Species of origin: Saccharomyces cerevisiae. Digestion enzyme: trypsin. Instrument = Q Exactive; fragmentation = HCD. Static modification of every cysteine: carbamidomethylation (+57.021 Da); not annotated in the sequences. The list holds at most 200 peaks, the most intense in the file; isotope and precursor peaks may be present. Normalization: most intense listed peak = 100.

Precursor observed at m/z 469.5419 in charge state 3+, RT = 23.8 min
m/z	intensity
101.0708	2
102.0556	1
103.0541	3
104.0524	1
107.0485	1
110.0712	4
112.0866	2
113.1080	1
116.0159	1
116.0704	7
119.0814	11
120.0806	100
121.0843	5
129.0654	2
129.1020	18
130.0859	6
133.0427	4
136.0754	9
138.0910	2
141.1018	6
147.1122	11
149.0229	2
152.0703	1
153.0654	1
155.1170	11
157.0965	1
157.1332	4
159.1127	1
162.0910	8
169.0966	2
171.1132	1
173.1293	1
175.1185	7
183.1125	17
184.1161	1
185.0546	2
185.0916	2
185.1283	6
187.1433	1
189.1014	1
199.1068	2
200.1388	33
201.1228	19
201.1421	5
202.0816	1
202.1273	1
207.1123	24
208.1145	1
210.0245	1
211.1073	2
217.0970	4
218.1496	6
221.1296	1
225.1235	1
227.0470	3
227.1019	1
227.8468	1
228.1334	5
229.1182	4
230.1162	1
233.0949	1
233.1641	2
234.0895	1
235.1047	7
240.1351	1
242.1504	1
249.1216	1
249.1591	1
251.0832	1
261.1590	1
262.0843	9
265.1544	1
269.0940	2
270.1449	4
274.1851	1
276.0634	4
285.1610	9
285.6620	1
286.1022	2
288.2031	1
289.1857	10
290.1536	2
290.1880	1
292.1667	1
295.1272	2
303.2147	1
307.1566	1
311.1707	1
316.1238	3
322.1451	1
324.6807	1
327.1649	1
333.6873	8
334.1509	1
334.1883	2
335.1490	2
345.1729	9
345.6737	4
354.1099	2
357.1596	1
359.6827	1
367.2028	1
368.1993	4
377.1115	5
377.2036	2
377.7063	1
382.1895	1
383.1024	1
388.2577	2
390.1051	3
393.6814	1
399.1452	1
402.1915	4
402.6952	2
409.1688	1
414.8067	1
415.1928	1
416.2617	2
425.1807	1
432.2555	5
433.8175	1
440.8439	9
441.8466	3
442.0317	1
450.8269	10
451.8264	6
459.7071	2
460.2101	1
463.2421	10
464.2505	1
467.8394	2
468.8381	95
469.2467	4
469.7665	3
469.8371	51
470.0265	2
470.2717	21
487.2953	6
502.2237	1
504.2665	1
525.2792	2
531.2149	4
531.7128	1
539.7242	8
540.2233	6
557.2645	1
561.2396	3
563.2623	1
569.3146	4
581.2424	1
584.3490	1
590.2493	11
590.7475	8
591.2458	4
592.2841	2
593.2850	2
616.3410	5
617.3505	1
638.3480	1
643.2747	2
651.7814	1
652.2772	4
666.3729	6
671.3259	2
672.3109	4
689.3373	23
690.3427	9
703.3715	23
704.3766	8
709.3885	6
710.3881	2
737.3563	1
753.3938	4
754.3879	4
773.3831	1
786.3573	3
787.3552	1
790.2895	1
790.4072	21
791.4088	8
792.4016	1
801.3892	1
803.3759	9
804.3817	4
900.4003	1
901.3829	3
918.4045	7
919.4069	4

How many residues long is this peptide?
11 amino acid residues.

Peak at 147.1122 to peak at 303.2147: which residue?
The peaks are 156.1025 apart, matching arginine (R) with residue mass 156.1011.

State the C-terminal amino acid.
Residue: lysine (K).

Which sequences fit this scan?
NLTCDNPECRK
Match confidence: 99%

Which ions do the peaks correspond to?
102.0556: Imm-E | 112.0866: Imm-R-NH3 | 129.1020: y1-H2O | 130.0859: y1-NH3 | 133.0427: Imm-C(cam) | 147.1122: y1 | 200.1388: a2 | 201.1421: a2 M+1 | 211.1073: b2-NH3 | 228.1334: b2 | 303.2147: y2 | 311.1707: b3-H2O | 345.1729: y5++ | 345.6737: y5++ M+1 | 377.1115: internal TCD | 390.1051: internal CDN | 393.6814: y6-NH3++ | 402.1915: y6++ | 402.6952: y6++ M+1 | 459.7071: y7++ | 460.2101: y7++ M+1 | 463.2421: y3 | 539.7242: y8++ | 540.2233: y8++ M+1 | 581.2424: y9-H2O++ | 590.2493: y9++ | 590.7475: y9++ M+1 | 591.2458: y9++ M+2 | 592.2841: y4 | 671.3259: y5-H2O | 672.3109: y5-NH3 | 689.3373: y5 | 690.3427: y5 M+1 | 786.3573: y6-NH3 | 787.3552: y6-NH3 M+1 | 803.3759: y6 | 804.3817: y6 M+1 | 900.4003: y7-H2O | 901.3829: y7-NH3 | 918.4045: y7 | 919.4069: y7 M+1

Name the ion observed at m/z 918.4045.
That peak, m/z 918.4045, is y7: the last 7 residues (DNPECRK), charge 1+.

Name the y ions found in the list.
y1, y2, y3, y4, y5, y6, y7, y8 and y9.

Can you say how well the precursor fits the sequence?
Compared with the calculated m/z (469.5432), the error amounts to -2.8 ppm.

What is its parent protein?
Nuclear polyadenylated RNA-binding protein NAB2 (NAB2, P32505), residues 374 to 384.